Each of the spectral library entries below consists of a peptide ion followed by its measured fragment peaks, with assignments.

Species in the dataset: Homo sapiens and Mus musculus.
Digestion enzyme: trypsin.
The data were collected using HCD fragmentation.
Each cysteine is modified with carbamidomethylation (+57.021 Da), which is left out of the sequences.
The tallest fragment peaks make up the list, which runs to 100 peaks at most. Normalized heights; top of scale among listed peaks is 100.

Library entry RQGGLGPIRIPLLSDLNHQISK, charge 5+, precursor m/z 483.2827
110.07/15[immonium H]  120.08/73  127.09/9  129.10/44[y1-18]  130.09/25[y1-17]  136.08/32  141.10/7  143.12/7
147.11/51[y1]  159.09/12  169.10/18  173.13/13  175.12/8  183.11/9  183.15/12  185.13/7
185.16/8  186.12/18  197.09/27  199.18/8  200.11/8[b4^2+]  200.14/8  201.12/12  214.12/100
214.14/7  216.14/7[y2-18]  228.13/12[int GGL]  233.09/8  233.16/15  234.15/18[y2]  242.65/7  251.07/8
251.10/7  260.20/9  261.16/7  282.18/11  289.20/7  291.17/7  294.18/20  308.16/6
314.17/8  317.71/14  319.17/12  326.17/9  327.20/19  331.74/10  342.19/12[b3]  353.22/13
360.25/12  380.16/16  399.21/89[b4]  420.24/15[y7^2+]  424.27/7[int GPIR]  440.26/9  462.03/9  466.26/7
468.28/26[b9^2+]  474.75/7  475.29/6[y4]  477.75/13[y8^2+]  504.23/7  510.82/7  512.30/21[b5]  521.26/36[y9^2+]
524.82/32[b10^2+]  536.30/8  568.30/25  577.81/21[y10^2+]  583.02/7[y15^3+]  605.33/6  607.34/18  612.35/11[y5]
615.36/17[y16^3+]  615.89/19  623.34/8  629.89/36[b12^2+]  634.37/15[y17^3+]  634.71/24[y17^3+ 13C]  638.34/13  639.34/44
690.46/14[int PIRIPL]  695.31/7  718.41/7  726.38/12[y6]  734.40/9  747.49/17  751.43/8  752.42/81
778.43/6  808.39/11  815.42/6  832.44/11  834.47/7  848.42/6  849.44/18  865.46/12
866.46/63  954.49/7[y8]  1041.53/21[y9]  1042.55/12
Conf.: very high, 99%

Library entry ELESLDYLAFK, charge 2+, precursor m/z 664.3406
110.07/41  113.07/8  116.07/7  120.08/50[immonium F]  126.27/7  127.09/7  128.08/9  129.07/14
129.10/64[y1-18]  130.09/23[y1-17]  131.12/13  136.08/46[immonium Y]  141.10/18  147.11/48[y1]  155.08/12  157.13/13
167.12/8  169.10/15  169.13/9  171.08/8  173.09/9  173.13/12  175.12/46  183.12/7
183.15/100  185.13/8  187.14/16  197.13/39  199.07/8  199.18/32  201.12/18  211.14/56
215.14/71[a2]  217.08/10  218.15/12  221.13/7  225.12/24[b2-18]  227.18/22  235.12/11  242.15/15
243.13/12[b2]  288.21/9  294.18/16[y2]  298.18/16  302.15/10  324.23/8  332.16/8  365.22/15[y3]
367.20/9  368.20/7  385.21/9  392.18/8[int LDY]  425.27/7  441.19/8[b4-18]  463.22/7[int DYLA]  478.30/9[y4]
496.20/7  541.25/8  589.30/7  589.81/8  592.83/11  611.32/7  641.36/19[y5]  654.41/10
689.37/9  702.35/9  718.42/18  725.50/8  726.50/21  753.39/26  753.72/14  754.06/14
756.40/39[y6]  765.41/23  785.74/14  786.07/25  786.41/17  788.43/11  809.46/10  827.53/22
828.55/11  831.49/8  865.98/11  869.48/21[y7]  874.45/8  887.45/9  912.42/18  922.53/13
923.01/9  956.51/42[y8]  1025.51/17  1026.49/11  1027.66/10  1066.61/9  1067.56/15[y9-18]  1085.55/34[y9]
1114.69/31  1115.70/46  1129.58/12  1228.78/12
Conf.: very high, 99%

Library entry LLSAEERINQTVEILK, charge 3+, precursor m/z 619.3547
110.07/37  120.08/14  129.10/19[y1-18]  130.09/14[y1-17]  136.08/6  141.10/7  147.11/23[y1]  169.10/10
173.09/3  173.13/6  185.16/4  187.14/22[y3^2+]  199.18/61[a2]  201.12/9  209.10/4  215.14/9
225.10/7  227.18/20[b2]  260.20/9[y2]  262.14/6  268.17/3  275.13/3  284.12/6  296.13/6
296.20/3[b3-18]  308.17/3  335.68/7  348.70/8  358.66/3  362.16/3  368.20/3  373.28/3[y3]
405.20/3  409.22/3  433.20/6  462.26/5  465.72/3  469.26/13  476.26/3  492.28/4
502.32/3[y4]  506.24/3  515.26/4  520.28/3  524.25/4  533.29/11  546.28/4  555.78/3
607.36/3  610.32/4  611.29/9  629.31/7  631.32/3  647.33/5  650.31/5  652.33/3
658.36/3  670.35/14  671.89/9[y11^2+]  672.38/4  685.85/3  686.35/3  693.36/6  709.35/3
710.37/3  716.31/3  724.38/15  734.87/4  736.41/9[y12^2+]  763.39/7  769.42/7  771.93/14[y13^2+]
791.40/5  797.39/3  806.44/4[y14-18^2+]  809.44/3  815.44/100[y14^2+]  815.64/3  820.43/4  837.46/9
840.46/6  841.44/4  862.98/3[y15-18^2+]  871.99/15[y15^2+]  876.47/4  921.47/5  930.44/3  937.51/34
970.49/3  976.52/4  977.50/3  1029.48/6  1030.51/3  1038.55/5  1128.57/3  1257.61/13
1370.69/11  1371.67/5  1468.75/5  1483.77/8[b13]
Conf.: very high, 99%

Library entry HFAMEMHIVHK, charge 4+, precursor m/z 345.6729
110.07/100[immonium H]  120.08/7[immonium F]  129.10/27[y1-18]  130.05/1  130.09/19[y1-17]  136.08/2  138.07/4  147.11/20[y1]
156.08/7  164.59/2  166.06/6  167.08/8  169.13/9  175.09/2  175.12/2  185.09/8
209.14/2[int VH-28]  212.12/4  217.14/6  220.11/2  223.15/5[int HI-28]  233.10/9[int ME-28]  237.13/11[int VH]  240.11/1
241.11/2[int MH-28]  248.15/1  251.15/6[int HI]  252.08/3  253.15/1  255.15/3  257.14/20[a2]  260.20/3
261.09/3[int ME]  265.13/1  266.16/13[y2-18]  269.11/9[int MH]  270.12/2  284.17/17[y2]  285.13/56[b2]  285.17/2
292.49/3  308.19/10  310.17/2  317.19/15[y5^2+]  318.11/4  320.15/1  329.17/1  331.23/2
332.21/4  333.67/1  338.16/74[b3-18]  350.22/10[int HIV]  351.18/4  352.14/4  356.17/52[b3]  365.23/4[y3-18]
368.23/2  373.71/3  374.18/3  378.21/4  380.14/18[int EMH-18]  382.19/3[int MHI]  382.71/8[y6^2+]  383.24/11[y3]
398.15/8[int EMH]  399.21/8  418.68/2  429.23/7  438.23/18[y7-18^2+]  439.23/1  446.26/9  447.24/5[y7^2+]
459.22/2  459.28/2  465.23/4  478.31/3[y4-18]  481.26/1[int MHIV]  487.20/5  487.29/3  493.22/10
496.32/11[y4]  505.29/3  511.23/5[int EMHI]  512.75/2[y8^2+]  529.19/1[int MEMH]  577.30/14  589.29/1  592.29/6
610.30/3  615.37/2  616.26/1[b5]  618.32/1  633.38/9[y5]  669.44/2  699.30/2  729.35/2
747.37/4  748.36/1  764.43/2[y6]  765.38/2
Conf.: very high, 99%

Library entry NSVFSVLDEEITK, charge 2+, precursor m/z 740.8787
110.07/39  115.09/9  120.08/100[immonium F]  129.07/7  129.10/60[y1-18]  130.07/7  130.09/13[y1-17]  136.08/52
141.10/11  143.08/13  143.12/17  147.11/24[y1]  157.10/10  159.09/30  169.10/10  171.11/22
173.13/7  175.12/21  177.10/9  183.11/7  183.15/13  185.09/11  187.07/7  193.10/12
197.13/12  200.14/12  201.12/12  202.08/19[b2]  205.10/40  211.14/10  228.14/12  233.16/11
235.12/14  242.15/8  244.17/9  261.16/13  276.13/35  283.14/17[b3-18]  300.16/12  301.15/24[b3]
301.19/7  313.15/8  347.21/14  455.24/10  556.28/16  619.32/8[y5]  633.37/8  660.67/7
668.35/7  669.36/10  704.36/7  722.36/7  727.35/7  732.37/10[precursor-17^2+]  734.36/8[y6]  742.90/13
785.87/9  790.40/7  794.38/14  798.41/9  800.40/8  813.50/9  820.37/10  831.42/8
832.42/11  841.40/12  847.43/21[y7]  851.42/9  855.43/32  863.93/8  864.45/10  867.45/8
893.99/8  897.94/12  898.96/8  912.47/17  924.45/9  932.47/11  940.99/13  941.48/29
941.96/17  945.49/10  946.50/14[y8]  954.49/26  960.55/8  989.99/20  991.51/14  1016.51/11[y9-17]
1017.59/21  1018.58/14  1033.53/20[y9]  1041.53/11  1128.56/12  1158.60/7  1162.58/7[y10-18]  1180.61/44[y10]
1185.59/20  1286.64/16  1308.64/15  1401.67/22
Conf.: very high, 99%